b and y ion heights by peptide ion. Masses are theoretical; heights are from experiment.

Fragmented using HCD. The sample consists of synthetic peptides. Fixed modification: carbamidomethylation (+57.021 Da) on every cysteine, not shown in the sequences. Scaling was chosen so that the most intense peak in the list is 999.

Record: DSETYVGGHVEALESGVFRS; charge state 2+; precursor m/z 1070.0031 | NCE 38
-----
203.066|285 b2
262.151|121 y2
332.109|329 b3
409.219|154 y3
433.157|626 b4
565.309|198 y5
652.341|670 y6
781.384|406 y7
894.468|351 y8
946.390|132 b9
965.505|867 y9
1094.548|999 y10
1193.616|637 y11
1330.675|176 y12
1387.696|176 y13
1444.718|758 y14
1543.786|132 y15
-----

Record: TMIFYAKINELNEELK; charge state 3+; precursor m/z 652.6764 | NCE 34
-----
147.113|328 y1
233.095|999 b2
260.197|283 y2
346.180|149 b3
389.239|89 y3
493.248|45 b4
518.282|104 y4
615.340|239 y10²⁺
632.325|209 y5
650.859|179 y11²⁺
732.391|283 y12²⁺
745.409|194 y6
805.925|343 y13²⁺
862.467|164 y14²⁺
874.452|149 y7
988.495|537 y8
1101.579|492 y9
1229.674|164 y10
1300.711|134 y11
1463.774|60 y12
-----

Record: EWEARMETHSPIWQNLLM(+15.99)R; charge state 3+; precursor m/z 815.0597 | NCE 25
-----
175.119|133 y1
585.753|400 b9²⁺
593.824|533 y9²⁺
629.269|999 b10²⁺
637.340|133 y10²⁺
662.365|133 y5
677.796|133 b11²⁺
734.338|266 b12²⁺
756.393|133 y12²⁺
790.424|133 y6
891.407|67 b14²⁺
932.393|200 b7
976.503|333 y7
1033.441|200 b8
1089.587|133 y8
1170.500|133 b9
1186.640|599 y9
1257.532|266 b10
1273.672|133 y10
-----

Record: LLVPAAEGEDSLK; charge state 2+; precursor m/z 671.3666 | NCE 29
-----
147.113|20 y1
227.175|859 b2
326.244|90 b3
347.229|20 y3
462.256|20 y4
508.748|999 y10²⁺
558.283|170 y11²⁺
648.320|80 y6
777.362|60 y7
848.400|160 y8
919.437|120 y9
1016.490|969 y10
1115.558|80 y11
-----